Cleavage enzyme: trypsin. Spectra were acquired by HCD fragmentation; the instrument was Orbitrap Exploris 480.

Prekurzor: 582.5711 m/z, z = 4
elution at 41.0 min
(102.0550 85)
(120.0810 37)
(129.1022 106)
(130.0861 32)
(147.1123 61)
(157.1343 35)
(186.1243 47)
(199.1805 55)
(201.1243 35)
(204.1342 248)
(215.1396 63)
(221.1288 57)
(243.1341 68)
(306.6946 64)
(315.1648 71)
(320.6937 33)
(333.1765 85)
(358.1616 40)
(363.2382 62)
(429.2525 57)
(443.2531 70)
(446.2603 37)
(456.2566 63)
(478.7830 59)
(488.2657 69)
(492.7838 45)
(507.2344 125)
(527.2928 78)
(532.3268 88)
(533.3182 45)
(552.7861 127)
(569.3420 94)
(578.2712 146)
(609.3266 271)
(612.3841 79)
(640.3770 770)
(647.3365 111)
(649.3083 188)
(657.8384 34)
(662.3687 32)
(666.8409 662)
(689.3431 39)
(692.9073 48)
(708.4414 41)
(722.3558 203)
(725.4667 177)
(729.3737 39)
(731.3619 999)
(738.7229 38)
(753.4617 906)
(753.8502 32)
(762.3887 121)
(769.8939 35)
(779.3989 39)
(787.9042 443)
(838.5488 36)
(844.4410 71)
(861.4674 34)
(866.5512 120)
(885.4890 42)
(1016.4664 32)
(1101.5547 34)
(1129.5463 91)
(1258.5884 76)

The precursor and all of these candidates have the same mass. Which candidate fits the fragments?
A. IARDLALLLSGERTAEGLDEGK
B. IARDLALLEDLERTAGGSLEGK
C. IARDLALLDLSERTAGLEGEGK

B: IARDLALLEDLERTAGGSLEGK.

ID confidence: confident, 99%
Explained peaks: 731.3619 (y14(2+)) | 753.4617 (b7) | 640.3770 (b6) | 666.8409 (y13(2+)) | 787.9042 (y15(2+)) | 609.3266 (y12(2+)) | 204.1342 (y2) | 722.3558 (y14-H2O(2+)) | 725.4667 (a7) | 552.7861 (y11(2+)) | 866.5512 (b8) | 647.3365 (y7) | 129.1022 (y1-H2O) | 569.3420 (b5) | 333.1765 (y3) | 102.0550 (imm(E)) | 612.3841 (a6) | 844.4410 (y16(2+)) | 315.1648 (y3-H2O) | 488.2657 (y10(2+)) | 243.1341 (internal LE) | 456.2566 (b4) | 215.1396 (internal LE-CO) | 147.1123 (y1) | 186.1243 (y2-H2O) | 358.1616 (internal LED) | 738.7229 (y21(3+)) | 446.2603 (y4) | 838.5488 (a8) | 201.1243 (internal SL) | 157.1343 (a2) | 657.8384 (y13-H2O(2+)) | 320.6937 (b6(2+)) | 130.0861 (y1-NH3)